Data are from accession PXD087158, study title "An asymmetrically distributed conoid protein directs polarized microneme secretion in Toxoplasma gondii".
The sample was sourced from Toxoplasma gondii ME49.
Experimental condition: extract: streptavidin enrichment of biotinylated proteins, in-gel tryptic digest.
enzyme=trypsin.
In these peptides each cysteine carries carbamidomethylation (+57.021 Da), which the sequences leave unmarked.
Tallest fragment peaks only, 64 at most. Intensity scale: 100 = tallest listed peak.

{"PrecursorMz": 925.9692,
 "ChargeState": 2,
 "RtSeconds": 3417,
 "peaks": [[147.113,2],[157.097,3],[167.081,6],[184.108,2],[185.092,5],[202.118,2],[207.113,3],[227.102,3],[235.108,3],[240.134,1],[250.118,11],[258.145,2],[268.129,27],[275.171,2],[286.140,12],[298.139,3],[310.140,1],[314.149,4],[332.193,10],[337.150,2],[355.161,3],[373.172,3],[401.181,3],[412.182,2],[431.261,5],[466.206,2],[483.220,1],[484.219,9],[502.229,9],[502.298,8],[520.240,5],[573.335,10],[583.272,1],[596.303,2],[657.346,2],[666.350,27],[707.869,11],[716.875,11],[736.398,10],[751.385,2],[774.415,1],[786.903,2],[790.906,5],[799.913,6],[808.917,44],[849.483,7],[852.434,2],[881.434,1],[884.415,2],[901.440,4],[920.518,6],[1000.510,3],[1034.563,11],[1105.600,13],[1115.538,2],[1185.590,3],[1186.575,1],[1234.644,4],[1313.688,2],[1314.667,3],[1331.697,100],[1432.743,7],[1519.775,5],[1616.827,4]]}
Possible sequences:
* FSPSTPEANALYAAVGQK (prob. 0.99)
Modifications: none
Elemental formula: C83H127N21O27
Intensity explained: 88%
Bonds covered: 17 of 17
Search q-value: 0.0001
Source protein: STEEP1 domain-containing protein (TGME49_269410, S8EY60)
Organism: Toxoplasma gondii
Precursor neutral mass: 1849.924 Da
Peak annotations: 147.113 (y(1)), 157.097 (VG internal), 167.081 (SP-H2O internal), 185.092 (SP internal), 207.113 (a(2)), 227.102 (PE internal), 235.108 (b(2)), 258.145 (y(2)-NH3), 268.129 (PST-H2O internal), 275.171 (y(2)), 286.140 (PST internal), 298.139 (PEA internal), 314.149 (b(3)-H2O), 332.193 (y(3)), 373.172 (SPST internal), 401.181 (b(4)-H2O), 412.182 (PEAN internal), 431.261 (y(4)), 483.220 (PEANA internal), 502.229 (b(5)-H2O), 502.298 (y(5)), 520.240 (b(5)), 573.335 (y(6)), 583.272 (PSTPEA internal), 596.303 (PEANAL internal), 657.346 (y(13)-H2O 2+), 666.350 (y(13) 2+), 707.869 (y(14)-H2O 2+), 716.875 (y(14) 2+), 736.398 (y(7)), 751.385 (y(15)-H2O 2+), 799.913 (y(16)-H2O 2+), 808.917 (y(16) 2+), 849.483 (y(8)), 852.434 (y(17) 2+), 920.518 (y(9)), 1034.563 (y(10)), 1105.600 (y(11)), 1115.538 (b(11)), 1234.644 (y(12)), 1313.688 (y(13)-H2O), 1314.667 (y(13)-NH3), 1331.697 (y(13)), 1432.743 (y(14)), 1519.775 (y(15)), 1616.827 (y(16))